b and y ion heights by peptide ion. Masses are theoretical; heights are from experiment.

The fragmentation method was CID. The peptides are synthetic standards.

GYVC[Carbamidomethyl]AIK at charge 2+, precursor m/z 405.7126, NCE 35
<p m="147.113" h="7"/> [y1];
<p m="221.092" h="32"/> [b2];
<p m="246.136" h="1"/> [y4²⁺];
<p m="260.197" h="4"/> [y2];
<p m="295.670" h="10"/> [y5²⁺];
<p m="320.160" h="11"/> [b3];
<p m="331.234" h="3"/> [y3];
<p m="377.202" h="5"/> [y6²⁺];
<p m="480.191" h="1"/> [b4];
<p m="491.265" h="33"/> [y4];
<p m="551.228" h="5"/> [b5];
<p m="590.333" h="100"/> [y5];
<p m="664.312" h="17"/> [b6];
<p m="753.396" h="1"/> [y6]

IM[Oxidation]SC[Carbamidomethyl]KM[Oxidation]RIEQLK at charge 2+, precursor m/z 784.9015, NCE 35
<p m="260.197" h="9"/> [y2];
<p m="261.127" h="4"/> [b2];
<p m="348.159" h="2"/> [b3];
<p m="388.255" h="14"/> [y3];
<p m="470.214" h="2"/> [b7²⁺];
<p m="508.189" h="2"/> [b4];
<p m="517.298" h="18"/> [y4];
<p m="591.277" h="17"/> [b9²⁺];
<p m="611.326" h="16"/> [y9²⁺];
<p m="630.382" h="2"/> [y5];
<p m="636.284" h="3"/> [b5];
<p m="654.842" h="48"/> [y10²⁺];
<p m="655.307" h="48"/> [b10²⁺];
<p m="711.849" h="100"/> [b11²⁺];
<p m="728.359" h="11"/> [y11²⁺];
<p m="933.519" h="2"/> [y7];
<p m="939.421" h="2"/> [b7];
<p m="1052.505" h="12"/> [b8];
<p m="1061.614" h="3"/> [y8];
<p m="1181.548" h="32"/> [b9];
<p m="1221.644" h="5"/> [y9];
<p m="1308.676" h="5"/> [y10];
<p m="1309.606" h="7"/> [b10]

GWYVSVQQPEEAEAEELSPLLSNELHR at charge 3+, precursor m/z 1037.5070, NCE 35
<p m="312.178" h="1"/> [y2];
<p m="407.171" h="7"/> [b3];
<p m="425.262" h="1"/> [y3];
<p m="434.735" h="1"/> [y7²⁺];
<p m="491.277" h="1"/> [y8²⁺];
<p m="506.240" h="3"/> [b4];
<p m="539.804" h="2"/> [y9²⁺];
<p m="554.305" h="1"/> [y4];
<p m="583.320" h="2"/> [y10²⁺];
<p m="593.272" h="3"/> [b5];
<p m="639.862" h="1"/> [y11²⁺];
<p m="668.347" h="1"/> [y5];
<p m="692.340" h="5"/> [b6];
<p m="704.383" h="1"/> [y12²⁺];
<p m="755.379" h="2"/> [y6];
<p m="768.904" h="1"/> [y13²⁺];
<p m="804.423" h="1"/> [y14²⁺];
<p m="820.399" h="4"/> [b7];
<p m="868.464" h="2"/> [y7];
<p m="904.463" h="3"/> [y16²⁺];
<p m="948.457" h="10"/> [b8];
<p m="968.984" h="2"/> [y17²⁺];
<p m="981.548" h="1"/> [y8];
<p m="1045.510" h="1"/> [b9];
<p m="1078.600" h="3"/> [y9];
<p m="1082.032" h="100"/> [y19²⁺];
<p m="1146.061" h="38"/> [y20²⁺];
<p m="1165.632" h="2"/> [y10];
<p m="1174.553" h="1"/> [b10];
<p m="1210.090" h="52"/> [y21²⁺];
<p m="1259.625" h="24"/> [y22²⁺];
<p m="1278.716" h="1"/> [y11];
<p m="1303.141" h="68"/> [y23²⁺];
<p m="1303.595" h="68"/> [b11];
<p m="1352.675" h="18"/> [y24²⁺];
<p m="1374.632" h="1"/> [b12];
<p m="1407.759" h="1"/> [y12];
<p m="1434.207" h="3"/> [y25²⁺];
<p m="1468.701" h="1"/> [b26²⁺];
<p m="1503.675" h="1"/> [b13];
<p m="1536.802" h="1"/> [y13];
<p m="1574.712" h="1"/> [b14];
<p m="1607.839" h="1"/> [y14];
<p m="1703.755" h="1"/> [b15];
<p m="1807.918" h="1"/> [y16];
<p m="1832.797" h="1"/> [b16];
<p m="1936.961" h="1"/> [y17];
<p m="1945.881" h="1"/> [b17]

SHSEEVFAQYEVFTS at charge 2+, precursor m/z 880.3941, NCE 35
<p m="312.130" h="1"/> [b3];
<p m="354.166" h="19"/> [y3];
<p m="408.680" h="1"/> [b7²⁺];
<p m="441.173" h="4"/> [b4];
<p m="444.198" h="5"/> [b8²⁺];
<p m="453.234" h="8"/> [y4];
<p m="508.228" h="3"/> [b9²⁺];
<p m="570.215" h="8"/> [b5];
<p m="582.277" h="17"/> [y5];
<p m="654.281" h="33"/> [b11²⁺];
<p m="669.284" h="45"/> [b6];
<p m="703.815" h="48"/> [b12²⁺];
<p m="745.340" h="43"/> [y6];
<p m="777.349" h="67"/> [b13²⁺];
<p m="816.352" h="70"/> [b7];
<p m="827.873" h="100"/> [b14²⁺];
<p m="873.399" h="1"/> [y7];
<p m="887.389" h="9"/> [b8];
<p m="944.436" h="19"/> [y8];
<p m="1015.448" h="72"/> [b9];
<p m="1091.504" h="23"/> [y9];
<p m="1178.511" h="36"/> [b10];
<p m="1190.573" h="5"/> [y10];
<p m="1307.554" h="36"/> [b11];
<p m="1319.615" h="4"/> [y11];
<p m="1406.622" h="86"/> [b12];
<p m="1448.658" h="1"/> [y12];
<p m="1535.690" h="1"/> [y13];
<p m="1553.691" h="22"/> [b13]

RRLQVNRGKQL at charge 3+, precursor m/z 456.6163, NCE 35
<p m="157.108" h="6"/> [b2²⁺];
<p m="213.650" h="4"/> [b3²⁺];
<p m="223.142" h="1"/> [y4²⁺];
<p m="260.160" h="4"/> [y2];
<p m="277.680" h="4"/> [b4²⁺];
<p m="301.193" h="1"/> [y5²⁺];
<p m="313.210" h="6"/> [b2];
<p m="327.214" h="1"/> [b5²⁺];
<p m="358.214" h="1"/> [y6²⁺];
<p m="384.235" h="3"/> [b6²⁺];
<p m="388.255" h="7"/> [y3];
<p m="407.748" h="46"/> [y7²⁺];
<p m="426.294" h="12"/> [b3];
<p m="445.277" h="100"/> [y4];
<p m="471.778" h="2"/> [y8²⁺];
<p m="490.797" h="25"/> [b8²⁺];
<p m="528.320" h="8"/> [y9²⁺];
<p m="554.844" h="23"/> [b9²⁺];
<p m="601.378" h="11"/> [y5];
<p m="606.370" h="6"/> [y10²⁺];
<p m="653.421" h="1"/> [b5];
<p m="715.421" h="4"/> [y6];
<p m="767.464" h="2"/> [b6];
<p m="814.489" h="2"/> [y7];
<p m="942.548" h="1"/> [y8];
<p m="1055.632" h="2"/> [y9]

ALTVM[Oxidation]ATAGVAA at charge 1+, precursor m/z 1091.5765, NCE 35
<p m="388.219" h="1"/> [y5];
<p m="489.267" h="1"/> [y6];
<p m="532.280" h="2"/> [b5];
<p m="560.304" h="1"/> [y7];
<p m="603.317" h="3"/> [b6];
<p m="704.365" h="5"/> [b7];
<p m="707.339" h="3"/> [y8];
<p m="775.402" h="13"/> [b8];
<p m="806.408" h="2"/> [y9];
<p m="832.423" h="14"/> [b9];
<p m="907.455" h="1"/> [y10];
<p m="931.492" h="100"/> [b10];
<p m="1002.529" h="62"/> [b11];
<p m="1020.539" h="1"/> [y11]

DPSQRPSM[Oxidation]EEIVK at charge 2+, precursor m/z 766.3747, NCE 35
<p m="246.181" h="1"/> [y2];
<p m="300.119" h="1"/> [b3];
<p m="341.169" h="1"/> [b6²⁺];
<p m="359.265" h="1"/> [y3];
<p m="382.697" h="1"/> [y6²⁺];
<p m="384.685" h="1"/> [b7²⁺];
<p m="426.213" h="1"/> [y7²⁺];
<p m="428.178" h="1"/> [b4];
<p m="458.203" h="1"/> [b8²⁺];
<p m="488.308" h="1"/> [y4];
<p m="522.724" h="1"/> [b9²⁺];
<p m="584.279" h="1"/> [b5];
<p m="587.246" h="1"/> [b10²⁺];
<p m="616.819" h="1"/> [y10²⁺];
<p m="617.350" h="1"/> [y5];
<p m="643.788" h="2"/> [b11²⁺];
<p m="660.335" h="3"/> [y11²⁺];
<p m="681.331" h="1"/> [b6];
<p m="693.322" h="2"/> [b12²⁺];
<p m="708.861" h="100"/> [y12²⁺];
<p m="851.418" h="1"/> [y7];
<p m="915.399" h="1"/> [b8];
<p m="948.471" h="1"/> [y8];
<p m="1044.442" h="1"/> [b9];
<p m="1104.572" h="1"/> [y9];
<p m="1173.484" h="1"/> [b10];
<p m="1232.630" h="1"/> [y10];
<p m="1286.568" h="1"/> [b11];
<p m="1385.637" h="1"/> [b12]

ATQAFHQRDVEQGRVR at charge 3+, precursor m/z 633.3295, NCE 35
<p m="215.648" h="1"/> [y3²⁺];
<p m="244.159" h="1"/> [y4²⁺];
<p m="274.187" h="2"/> [y2];
<p m="301.151" h="3"/> [b3];
<p m="308.188" h="16"/> [y5²⁺];
<p m="372.188" h="5"/> [b4];
<p m="422.243" h="100"/> [y7²⁺];
<p m="430.288" h="1"/> [y3];
<p m="470.741" h="5"/> [b8²⁺];
<p m="479.757" h="6"/> [y8²⁺];
<p m="487.310" h="4"/> [y4];
<p m="519.256" h="4"/> [b5];
<p m="528.255" h="12"/> [b9²⁺];
<p m="557.807" h="6"/> [y9²⁺];
<p m="577.789" h="8"/> [b10²⁺];
<p m="615.369" h="53"/> [y5];
<p m="621.837" h="43"/> [y10²⁺];
<p m="642.310" h="3"/> [b11²⁺];
<p m="656.315" h="3"/> [b6];
<p m="690.366" h="10"/> [y11²⁺];
<p m="706.339" h="3"/> [b12²⁺];
<p m="734.850" h="5"/> [b13²⁺];
<p m="744.411" h="5"/> [y6];
<p m="763.900" h="19"/> [y12²⁺];
<p m="784.374" h="5"/> [b7];
<p m="799.419" h="21"/> [y13²⁺];
<p m="812.901" h="12"/> [b14²⁺];
<p m="843.480" h="4"/> [y7];
<p m="862.435" h="12"/> [b15²⁺];
<p m="863.448" h="15"/> [y14²⁺];
<p m="913.972" h="1"/> [y15²⁺];
<p m="940.475" h="2"/> [b8];
<p m="958.506" h="3"/> [y8];
<p m="1055.502" h="36"/> [b9];
<p m="1114.608" h="1"/> [y9];
<p m="1154.570" h="1"/> [b10];
<p m="1283.613" h="5"/> [b11];
<p m="1411.671" h="1"/> [b12]

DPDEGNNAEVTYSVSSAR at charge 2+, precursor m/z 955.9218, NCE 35
<p m="328.114" h="2"/> [b3];
<p m="333.188" h="3"/> [y3];
<p m="420.220" h="27"/> [y4];
<p m="457.157" h="7"/> [b4];
<p m="485.254" h="1"/> [y9²⁺];
<p m="514.178" h="5"/> [b5];
<p m="519.289" h="12"/> [y5];
<p m="585.293" h="1"/> [y11²⁺];
<p m="606.321" h="57"/> [y6];
<p m="628.221" h="8"/> [b6];
<p m="642.315" h="1"/> [y12²⁺];
<p m="699.336" h="1"/> [y13²⁺];
<p m="727.847" h="4"/> [y14²⁺];
<p m="742.264" h="10"/> [b7];
<p m="769.384" h="33"/> [y7];
<p m="792.368" h="9"/> [y15²⁺];
<p m="813.301" h="20"/> [b8];
<p m="849.882" h="6"/> [y16²⁺];
<p m="870.432" h="100"/> [y8];
<p m="898.408" h="17"/> [y17²⁺];
<p m="942.344" h="20"/> [b9];
<p m="969.500" h="47"/> [y9];
<p m="1041.412" h="39"/> [b10];
<p m="1098.543" h="47"/> [y10];
<p m="1142.460" h="16"/> [b11];
<p m="1169.580" h="24"/> [y11];
<p m="1283.623" h="16"/> [y12];
<p m="1305.523" h="17"/> [b12];
<p m="1392.555" h="7"/> [b13];
<p m="1397.666" h="8"/> [y13];
<p m="1454.687" h="23"/> [y14];
<p m="1491.623" h="8"/> [b14];
<p m="1578.655" h="4"/> [b15];
<p m="1583.730" h="4"/> [y15];
<p m="1698.757" h="1"/> [y16];
<p m="1736.725" h="3"/> [b17]

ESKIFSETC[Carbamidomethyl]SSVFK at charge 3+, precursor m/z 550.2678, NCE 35
<p m="173.092" h="3"/> [b3²⁺];
<p m="197.128" h="2"/> [y3²⁺];
<p m="217.082" h="54"/> [b2];
<p m="229.634" h="4"/> [b4²⁺];
<p m="284.160" h="6"/> [y5²⁺];
<p m="294.181" h="25"/> [y2];
<p m="303.168" h="2"/> [b5²⁺];
<p m="345.177" h="3"/> [b3];
<p m="346.684" h="3"/> [b6²⁺];
<p m="364.176" h="22"/> [y6²⁺];
<p m="393.250" h="37"/> [y3];
<p m="411.206" h="8"/> [b7²⁺];
<p m="414.700" h="100"/> [y7²⁺];
<p m="458.261" h="8"/> [b4];
<p m="461.729" h="17"/> [b8²⁺];
<p m="479.221" h="15"/> [y8²⁺];
<p m="480.282" h="29"/> [y4];
<p m="522.737" h="58"/> [y9²⁺];
<p m="541.745" h="53"/> [b9²⁺];
<p m="567.314" h="63"/> [y5];
<p m="585.261" h="9"/> [b10²⁺];
<p m="596.271" h="16"/> [y10²⁺];
<p m="605.329" h="7"/> [b5];
<p m="628.777" h="14"/> [b11²⁺];
<p m="652.813" h="9"/> [y11²⁺];
<p m="692.361" h="3"/> [b6];
<p m="716.861" h="42"/> [y12²⁺];
<p m="727.344" h="84"/> [y6];
<p m="751.845" h="13"/> [b13²⁺];
<p m="760.377" h="37"/> [y13²⁺];
<p m="821.404" h="5"/> [b7];
<p m="828.392" h="40"/> [y7];
<p m="922.452" h="1"/> [b8];
<p m="957.435" h="4"/> [y8];
<p m="1044.467" h="2"/> [y9];
<p m="1355.615" h="1"/> [b12]